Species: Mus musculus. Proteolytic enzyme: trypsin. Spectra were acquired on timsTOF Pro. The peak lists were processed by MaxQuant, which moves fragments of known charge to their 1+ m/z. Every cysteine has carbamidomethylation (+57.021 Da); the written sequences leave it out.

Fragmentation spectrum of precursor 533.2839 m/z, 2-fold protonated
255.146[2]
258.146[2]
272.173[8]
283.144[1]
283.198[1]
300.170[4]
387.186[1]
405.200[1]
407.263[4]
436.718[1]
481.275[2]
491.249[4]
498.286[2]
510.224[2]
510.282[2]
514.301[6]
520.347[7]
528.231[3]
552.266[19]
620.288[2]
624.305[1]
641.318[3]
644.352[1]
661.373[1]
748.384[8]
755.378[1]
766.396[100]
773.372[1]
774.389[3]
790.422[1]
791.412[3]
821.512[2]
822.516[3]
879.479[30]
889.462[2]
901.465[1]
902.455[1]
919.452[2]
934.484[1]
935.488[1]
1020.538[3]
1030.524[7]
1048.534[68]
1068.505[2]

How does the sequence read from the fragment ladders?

The precursor sits at m/z 533.2839 with charge 2+, so the neutral mass is 1064.553 Da.

y ladder, read from the C-terminal end, beginning with water plus a proton (19.018):
y ion 405.200: +386.182 = residues not identified by this step
y ion 552.266: +147.066 = F
y ion 766.396: +214.130 = a gap consistent with L/I + T
y ion 879.479: +113.083 = L/I
Between the last y ion and the whole peptide (MH+): 186.08 = W

Starting from a proton (1.007), the b series reads from the N-terminus:
b2 300.170: +299.163 = a gap consistent with L/I + W
b ion 514.301: +214.131 = a gap consistent with L/I + T
b ion 661.373: +147.072 = F
b ion 919.452: +258.079 = maybe E + E
Taking water and the last b ion from MH+ leaves 128.10 = K

Partial sequence: WL[214.131]F[258.079]K. Any L could be I.

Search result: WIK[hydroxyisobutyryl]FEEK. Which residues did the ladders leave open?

214.131: K[hydroxyisobutyryl], 214.132 by calculation
258.079: EE, 258.085 by calculation
Its calculated mass is 1064.554 Da, and the precursor gives 1064.553.

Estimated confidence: 90%
Interpreted peaks: 258.146 y(2)-H2O, 272.173 a(2), 300.170 b(2), 387.186 y(3)-H2O, 405.200 y(3), 491.249 internal-K[hydroxyisobutyryl]FE, 514.301 b(3), 552.266 y(4), 620.288 internal-K[hydroxyisobutyryl]FEE, 661.373 b(4), 748.384 y(5)-H2O, 766.396 y(5), 879.479 y(6), 919.452 b(6)